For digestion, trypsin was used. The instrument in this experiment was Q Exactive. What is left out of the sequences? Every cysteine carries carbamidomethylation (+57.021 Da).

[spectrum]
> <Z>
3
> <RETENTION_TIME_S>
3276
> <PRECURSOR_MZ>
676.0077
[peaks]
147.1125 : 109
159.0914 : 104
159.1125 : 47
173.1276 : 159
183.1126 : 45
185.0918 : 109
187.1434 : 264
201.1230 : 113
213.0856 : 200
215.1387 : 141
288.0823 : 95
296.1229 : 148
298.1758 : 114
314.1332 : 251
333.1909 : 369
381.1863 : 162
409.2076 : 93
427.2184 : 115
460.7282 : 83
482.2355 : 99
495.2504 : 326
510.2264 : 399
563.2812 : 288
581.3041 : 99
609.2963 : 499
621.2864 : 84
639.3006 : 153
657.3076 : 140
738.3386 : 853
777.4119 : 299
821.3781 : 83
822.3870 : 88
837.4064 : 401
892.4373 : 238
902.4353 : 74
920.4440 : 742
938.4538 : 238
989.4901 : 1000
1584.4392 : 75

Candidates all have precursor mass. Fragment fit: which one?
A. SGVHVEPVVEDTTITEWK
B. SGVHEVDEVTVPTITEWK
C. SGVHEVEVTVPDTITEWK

C: SGVHEVEVTVPDTITEWK.

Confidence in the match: 0.99
Peak assignments: y1 (147.1125), imm(W) (159.0914), VT-CO internal (173.1276), VT-H2O internal (183.1126), PD-CO internal (185.0918), TI-CO internal (187.1434), VT internal (201.1230), PD internal (213.0856), TI internal (215.1387), PDT-H2O internal (296.1229), TVP internal (298.1758), PDT internal (314.1332), y2 (333.1909), b4 (381.1863), PDTI internal (427.2184), b9-H2O++ (460.7282), a5 (482.2355), y8++ (495.2504), b5 (510.2264), y4 (563.2812), a6 (581.3041), b6 (609.2963), PDTITE internal (657.3076), b7 (738.3386), y6 (777.4119), b8 (837.4064), y7 (892.4373), b9-H2O (920.4440), b9 (938.4538), y8 (989.4901)